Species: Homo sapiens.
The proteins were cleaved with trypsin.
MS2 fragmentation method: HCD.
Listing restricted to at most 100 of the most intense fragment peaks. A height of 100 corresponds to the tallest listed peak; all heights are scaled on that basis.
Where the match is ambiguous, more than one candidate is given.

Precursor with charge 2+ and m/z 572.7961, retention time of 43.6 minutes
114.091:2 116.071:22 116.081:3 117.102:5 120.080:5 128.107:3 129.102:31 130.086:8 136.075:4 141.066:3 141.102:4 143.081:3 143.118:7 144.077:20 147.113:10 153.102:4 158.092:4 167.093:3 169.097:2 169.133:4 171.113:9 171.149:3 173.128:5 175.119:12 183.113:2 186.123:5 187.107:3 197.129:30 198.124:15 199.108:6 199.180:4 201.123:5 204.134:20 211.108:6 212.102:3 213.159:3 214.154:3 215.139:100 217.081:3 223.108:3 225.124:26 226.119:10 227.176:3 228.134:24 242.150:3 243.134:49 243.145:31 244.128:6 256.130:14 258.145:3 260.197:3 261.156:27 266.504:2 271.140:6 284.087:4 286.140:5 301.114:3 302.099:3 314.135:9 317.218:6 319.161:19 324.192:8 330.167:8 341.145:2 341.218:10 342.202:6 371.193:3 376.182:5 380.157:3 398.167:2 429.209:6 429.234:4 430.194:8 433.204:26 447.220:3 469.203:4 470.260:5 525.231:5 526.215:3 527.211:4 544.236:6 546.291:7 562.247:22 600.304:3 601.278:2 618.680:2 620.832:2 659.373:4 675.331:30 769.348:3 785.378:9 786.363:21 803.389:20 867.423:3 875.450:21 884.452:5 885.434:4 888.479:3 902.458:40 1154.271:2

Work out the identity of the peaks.
116.071  a1
129.102  y1-H2O
130.086  y1-NH3
147.113  y1
214.154  int QL-CO
215.139  a2
225.124  b2-H2O
228.134  int VQ
242.150  int QL
243.134  b2
243.145  y2-H2O
244.128  y2-NH3
261.156  y2
284.087  int EGD-H2O
302.099  int EGD
324.192  b3-H2O
341.218  int VQL
342.202  b3
371.193  int QLE
376.182  y3
433.204  y4
470.260  b4
544.236  y5-H2O
562.247  y5
675.331  y6
785.378  y7-H2O
786.363  y7-NH3
803.389  y7
885.434  y8-NH3
902.458  y8

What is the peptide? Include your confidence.
#1 (+42.01)-TVVQLEGDNK, 0.99

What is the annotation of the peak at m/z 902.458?
m/z 902.458 is labelled y8, which refers to the last 8 residues (VQLEGDNK), charge 1+.

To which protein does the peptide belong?
Fatty acid-binding protein, liver (FABP1, P07148), residues 81 to 90.

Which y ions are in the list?
y1, y2, y3, y4, y5, y6, y7 and y8.